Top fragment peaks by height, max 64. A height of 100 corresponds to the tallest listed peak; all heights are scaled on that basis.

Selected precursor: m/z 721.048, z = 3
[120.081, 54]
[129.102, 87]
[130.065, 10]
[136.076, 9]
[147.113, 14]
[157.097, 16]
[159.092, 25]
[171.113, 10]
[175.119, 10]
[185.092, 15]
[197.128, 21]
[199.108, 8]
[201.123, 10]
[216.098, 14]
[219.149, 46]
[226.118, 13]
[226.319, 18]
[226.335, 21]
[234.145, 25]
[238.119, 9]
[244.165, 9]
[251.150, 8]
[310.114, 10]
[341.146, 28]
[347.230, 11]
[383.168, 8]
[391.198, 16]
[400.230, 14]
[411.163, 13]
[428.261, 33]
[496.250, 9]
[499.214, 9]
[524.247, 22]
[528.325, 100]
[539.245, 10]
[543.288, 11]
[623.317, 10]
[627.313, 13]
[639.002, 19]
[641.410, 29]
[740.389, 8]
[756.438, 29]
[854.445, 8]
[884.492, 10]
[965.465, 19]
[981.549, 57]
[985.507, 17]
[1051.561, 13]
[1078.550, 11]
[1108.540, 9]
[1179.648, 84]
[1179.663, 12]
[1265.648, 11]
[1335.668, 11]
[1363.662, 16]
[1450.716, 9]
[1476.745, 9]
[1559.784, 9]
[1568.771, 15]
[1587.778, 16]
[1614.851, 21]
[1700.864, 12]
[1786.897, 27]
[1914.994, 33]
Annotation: y1-18 at 129.102 | imm F at 120.081 | a2 at 219.149 | y17 at 1914.994 | y16 at 1786.897 | y2 at 234.145 | imm W at 159.092 | y14 at 1614.851 | y17(3+) at 639.002 | y1 at 147.113 | y3 at 347.230 | b8-17 at 854.445
Top hit: FVKGDARPAEIDSLWEISK
Confidence in the match: 40%
Neutral mass: 2160.122 Da

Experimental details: Organism of origin: Rattus norvegicus. The sample: strain: Brown Norway; material: visual cortex; treatment: orchiectomy. For digestion, trypsin was used. Instrument for these spectra: Orbitrap Exploris 480.